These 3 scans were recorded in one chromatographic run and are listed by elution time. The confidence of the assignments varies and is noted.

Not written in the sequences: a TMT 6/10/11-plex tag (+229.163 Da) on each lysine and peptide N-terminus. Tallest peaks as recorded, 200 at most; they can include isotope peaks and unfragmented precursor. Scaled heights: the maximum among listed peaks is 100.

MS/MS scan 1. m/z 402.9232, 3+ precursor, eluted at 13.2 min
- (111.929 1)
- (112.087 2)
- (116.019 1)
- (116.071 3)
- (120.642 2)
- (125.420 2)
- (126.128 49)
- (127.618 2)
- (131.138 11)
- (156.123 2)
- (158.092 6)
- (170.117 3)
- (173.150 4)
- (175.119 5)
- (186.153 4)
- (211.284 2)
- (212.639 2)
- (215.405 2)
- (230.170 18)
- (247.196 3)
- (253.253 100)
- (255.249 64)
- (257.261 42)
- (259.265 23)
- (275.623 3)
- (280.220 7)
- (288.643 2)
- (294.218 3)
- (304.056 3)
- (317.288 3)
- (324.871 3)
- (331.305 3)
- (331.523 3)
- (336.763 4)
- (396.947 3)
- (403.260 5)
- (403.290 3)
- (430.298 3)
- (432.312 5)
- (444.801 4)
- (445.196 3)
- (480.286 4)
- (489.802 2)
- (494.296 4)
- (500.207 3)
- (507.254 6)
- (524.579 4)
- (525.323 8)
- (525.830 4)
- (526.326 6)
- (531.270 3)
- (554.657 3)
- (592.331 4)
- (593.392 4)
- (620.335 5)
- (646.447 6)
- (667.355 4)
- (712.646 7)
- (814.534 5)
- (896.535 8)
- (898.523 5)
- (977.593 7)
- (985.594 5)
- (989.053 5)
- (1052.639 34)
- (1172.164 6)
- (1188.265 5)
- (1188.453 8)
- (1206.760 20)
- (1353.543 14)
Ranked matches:
1) KITSSGR (medium)
Observed mass: 1205.748 Da
Fragment ions: 175.12 (y_1 +R); 507.25 (y_5); 620.34 (y_6 +I); 294.22 (b_1^2 +K); 444.80 (b_4^2 +ITS); 158.09 (y_1-17); 1206.76 (precursor); 112.09 (immonium R-17); 230.17 (tag ion); 126.13 (reporter ion); 131.14 (reporter ion)

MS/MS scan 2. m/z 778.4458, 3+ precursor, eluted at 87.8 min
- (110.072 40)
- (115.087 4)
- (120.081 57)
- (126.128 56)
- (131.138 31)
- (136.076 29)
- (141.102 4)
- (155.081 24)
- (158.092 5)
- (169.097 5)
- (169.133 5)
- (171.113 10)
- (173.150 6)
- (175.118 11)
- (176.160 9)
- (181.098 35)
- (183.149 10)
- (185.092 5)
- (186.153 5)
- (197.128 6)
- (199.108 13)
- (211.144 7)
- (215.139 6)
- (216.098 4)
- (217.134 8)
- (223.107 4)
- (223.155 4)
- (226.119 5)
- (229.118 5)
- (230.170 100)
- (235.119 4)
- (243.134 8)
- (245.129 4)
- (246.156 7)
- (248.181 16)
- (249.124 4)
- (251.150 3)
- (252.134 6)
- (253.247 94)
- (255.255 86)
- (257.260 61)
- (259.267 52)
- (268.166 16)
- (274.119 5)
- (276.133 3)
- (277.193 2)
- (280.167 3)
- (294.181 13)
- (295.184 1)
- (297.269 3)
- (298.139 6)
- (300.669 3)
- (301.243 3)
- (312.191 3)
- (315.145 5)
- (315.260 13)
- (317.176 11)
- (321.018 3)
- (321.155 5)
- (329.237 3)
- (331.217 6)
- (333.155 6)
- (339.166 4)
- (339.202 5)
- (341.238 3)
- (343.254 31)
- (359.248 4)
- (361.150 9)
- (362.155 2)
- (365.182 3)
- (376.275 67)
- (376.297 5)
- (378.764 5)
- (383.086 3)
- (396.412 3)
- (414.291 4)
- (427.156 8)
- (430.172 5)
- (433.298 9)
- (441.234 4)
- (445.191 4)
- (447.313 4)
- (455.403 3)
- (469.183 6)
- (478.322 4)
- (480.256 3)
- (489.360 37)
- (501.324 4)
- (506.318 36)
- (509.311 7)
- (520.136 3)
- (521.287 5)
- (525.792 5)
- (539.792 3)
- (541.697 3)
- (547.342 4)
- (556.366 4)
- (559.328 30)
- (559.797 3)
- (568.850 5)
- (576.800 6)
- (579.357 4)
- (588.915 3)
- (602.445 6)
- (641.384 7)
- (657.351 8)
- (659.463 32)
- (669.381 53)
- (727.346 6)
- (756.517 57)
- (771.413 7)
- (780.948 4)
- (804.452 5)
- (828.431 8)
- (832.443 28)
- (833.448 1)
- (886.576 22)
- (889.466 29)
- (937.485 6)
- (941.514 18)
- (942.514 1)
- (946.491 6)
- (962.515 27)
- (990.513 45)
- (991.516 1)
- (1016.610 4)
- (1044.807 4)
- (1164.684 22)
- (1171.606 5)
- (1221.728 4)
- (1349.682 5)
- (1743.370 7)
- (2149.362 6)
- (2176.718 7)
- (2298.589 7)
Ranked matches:
1) IYYYGTPTLEFPGLLK (high)
Modified residues: only the fixed ones; Elemental formula: C109[13C]8H175N19[15N]2O28; Species: Pisum sativum; Observed mass: 2332.316 Da; Stretches of unproven order: P7-F11
Fragment ions: 376.28 (y_1 +K); 489.36 (y_2 +L); 602.45 (y_3 +L); 659.46 (y_4 +G); 756.52 (y_5 +P); 378.76 (y_5^2); 343.25 (b_1 +I); 506.32 (b_2 +Y); 669.38 (b_3 +Y); 832.44 (b_4 +Y); 889.47 (b_5 +G); 990.51 (b_6 +T); 359.25 (y_1-17); 315.26 (a_1); 478.32 (a_2); 641.38 (a_3); 804.45 (a_4); 962.52 (a_6); 268.17 (PGL internal); 294.18 (PTL-18 internal); 312.19 (PTL internal); 441.23 (PTLE internal); 120.08 (immonium F); 136.08 (immonium Y); 230.17 (tag ion); 126.13 (reporter ion); 131.14 (reporter ion); 295.18 (PTL-18 internal iso1); 833.45 (b_4 iso1); 991.52 (b_6 iso1)

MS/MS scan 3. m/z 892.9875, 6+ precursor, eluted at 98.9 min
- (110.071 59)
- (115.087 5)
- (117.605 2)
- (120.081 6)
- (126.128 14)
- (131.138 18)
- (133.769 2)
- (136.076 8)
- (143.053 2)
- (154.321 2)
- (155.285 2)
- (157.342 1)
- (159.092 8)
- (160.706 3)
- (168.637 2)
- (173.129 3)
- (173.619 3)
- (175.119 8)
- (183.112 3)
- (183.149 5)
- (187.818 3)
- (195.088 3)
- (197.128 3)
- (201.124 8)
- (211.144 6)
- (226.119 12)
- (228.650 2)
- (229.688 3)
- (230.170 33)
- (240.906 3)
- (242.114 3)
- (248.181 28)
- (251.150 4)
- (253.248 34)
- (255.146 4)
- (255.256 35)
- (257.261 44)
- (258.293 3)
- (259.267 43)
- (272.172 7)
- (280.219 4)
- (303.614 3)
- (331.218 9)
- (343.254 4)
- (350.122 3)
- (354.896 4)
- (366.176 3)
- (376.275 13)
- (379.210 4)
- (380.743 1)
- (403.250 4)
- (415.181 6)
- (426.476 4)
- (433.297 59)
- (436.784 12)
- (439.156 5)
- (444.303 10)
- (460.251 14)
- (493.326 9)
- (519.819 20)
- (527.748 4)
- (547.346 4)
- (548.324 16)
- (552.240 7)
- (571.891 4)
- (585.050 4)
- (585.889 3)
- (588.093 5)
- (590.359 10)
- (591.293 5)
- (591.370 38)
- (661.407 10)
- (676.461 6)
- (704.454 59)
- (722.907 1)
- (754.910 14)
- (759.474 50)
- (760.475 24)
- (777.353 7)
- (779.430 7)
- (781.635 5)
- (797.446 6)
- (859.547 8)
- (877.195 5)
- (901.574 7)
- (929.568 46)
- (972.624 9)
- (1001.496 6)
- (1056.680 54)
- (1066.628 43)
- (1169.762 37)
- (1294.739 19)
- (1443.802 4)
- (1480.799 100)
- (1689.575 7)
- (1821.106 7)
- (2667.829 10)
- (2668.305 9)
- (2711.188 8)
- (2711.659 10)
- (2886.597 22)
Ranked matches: not identified
Observed mass: 5351.881 Da

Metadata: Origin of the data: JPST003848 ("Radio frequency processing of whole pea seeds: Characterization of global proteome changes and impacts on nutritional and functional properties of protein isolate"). Sample species: Lathyrus oleraceus subsp. oleraceus. Sample conditions: material: seed protein isolate. Protein cleavage by trypsin. Acquisition instrument: Q Exactive.